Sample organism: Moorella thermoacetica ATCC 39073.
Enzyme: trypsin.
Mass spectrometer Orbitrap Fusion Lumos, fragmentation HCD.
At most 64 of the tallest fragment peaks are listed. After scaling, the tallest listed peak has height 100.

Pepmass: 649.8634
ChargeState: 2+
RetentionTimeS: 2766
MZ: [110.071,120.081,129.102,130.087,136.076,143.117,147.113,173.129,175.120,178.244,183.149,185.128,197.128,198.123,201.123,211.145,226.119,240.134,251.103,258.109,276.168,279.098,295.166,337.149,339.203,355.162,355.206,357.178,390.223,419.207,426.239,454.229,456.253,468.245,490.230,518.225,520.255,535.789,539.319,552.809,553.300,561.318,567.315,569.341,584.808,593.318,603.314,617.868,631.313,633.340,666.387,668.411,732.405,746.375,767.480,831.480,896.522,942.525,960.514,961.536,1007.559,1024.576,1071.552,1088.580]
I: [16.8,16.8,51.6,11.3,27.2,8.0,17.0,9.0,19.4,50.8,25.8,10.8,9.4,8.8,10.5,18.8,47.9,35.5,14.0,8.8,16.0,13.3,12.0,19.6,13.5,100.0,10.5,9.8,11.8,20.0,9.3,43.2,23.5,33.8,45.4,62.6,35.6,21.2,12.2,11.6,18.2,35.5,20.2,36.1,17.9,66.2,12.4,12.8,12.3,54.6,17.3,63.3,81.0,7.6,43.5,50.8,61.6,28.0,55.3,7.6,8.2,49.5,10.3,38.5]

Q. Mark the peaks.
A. 175.120: y1 +R, 419.207: y3 +PM(ox), 520.255: y4 +T, 633.340: y5 +I, 732.405: y6 +V, 831.480: y7 +V, 960.514: y8 +E, 1088.580: y9 +Q, 593.318: y10²⁺ +P, 211.145: b2 +LP, 339.203: b3 +Q, 468.245: b4 +E, 567.315: b5 +V, 666.387: b6 +V, 355.206: y3-CH4SO, 569.341: y5-CH4SO, 668.411: y6-CH4SO, 767.480: y7-CH4SO, 896.522: y8-CH4SO, 1024.576: y9-CH4SO, 1071.552: y9-NH3, 535.789: y9-H2O²⁺, 561.318: y10-CH4SO²⁺, 584.808: y10-NH3²⁺, 183.149: a2, 539.319: a5, 337.149: internal-PQE-H2O, 355.162: internal-PQE, 357.178: internal-QEV, 454.229: internal-PQEV, 553.300: internal-PQEVV

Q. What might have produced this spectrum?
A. LPQEVVITPM(ox)R (0.99)

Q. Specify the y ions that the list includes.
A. y1, y3, y4, y5, y6, y7, y8, y9 and y10.

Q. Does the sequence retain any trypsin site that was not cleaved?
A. None present.

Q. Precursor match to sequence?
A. A theoretical m/z of 649.8605 puts the error at +4.5 ppm.